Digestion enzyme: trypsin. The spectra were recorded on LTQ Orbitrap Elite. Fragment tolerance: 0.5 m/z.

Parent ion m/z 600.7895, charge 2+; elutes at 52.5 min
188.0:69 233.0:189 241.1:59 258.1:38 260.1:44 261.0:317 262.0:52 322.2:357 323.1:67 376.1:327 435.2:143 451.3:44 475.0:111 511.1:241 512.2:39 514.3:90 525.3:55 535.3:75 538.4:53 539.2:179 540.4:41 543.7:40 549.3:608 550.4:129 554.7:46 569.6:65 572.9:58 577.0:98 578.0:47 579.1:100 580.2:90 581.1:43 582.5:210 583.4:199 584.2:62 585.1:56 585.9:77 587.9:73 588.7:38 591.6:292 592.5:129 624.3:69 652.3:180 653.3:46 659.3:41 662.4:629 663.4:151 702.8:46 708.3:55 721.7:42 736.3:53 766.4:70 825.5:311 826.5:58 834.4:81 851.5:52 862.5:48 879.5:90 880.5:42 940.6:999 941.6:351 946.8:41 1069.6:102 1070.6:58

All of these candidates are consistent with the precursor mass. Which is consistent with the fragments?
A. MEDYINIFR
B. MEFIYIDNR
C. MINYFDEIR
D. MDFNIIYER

A
Matches (b and y ions) = 14 for A, 4 for B, 2 for C and 3 for D.

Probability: 99%
Fragment annotation: 233.0 = a2; 261.0 = b2; 322.2 = y2; 376.1 = b3; 435.2 = y3; 535.3 = y8²⁺; 539.2 = b4; 549.3 = y4; 550.4 = y4 M+1; 591.6 = precursor-H2O²⁺; 624.3 = a5; 652.3 = b5; 653.3 = b5 M+1; 662.4 = y5; 663.4 = y5 M+1; 766.4 = b6; 825.5 = y6; 826.5 = y6 M+1; 879.5 = b7; 880.5 = b7 M+1; 940.6 = y7; 941.6 = y7 M+1; 1069.6 = y8; 1070.6 = y8 M+1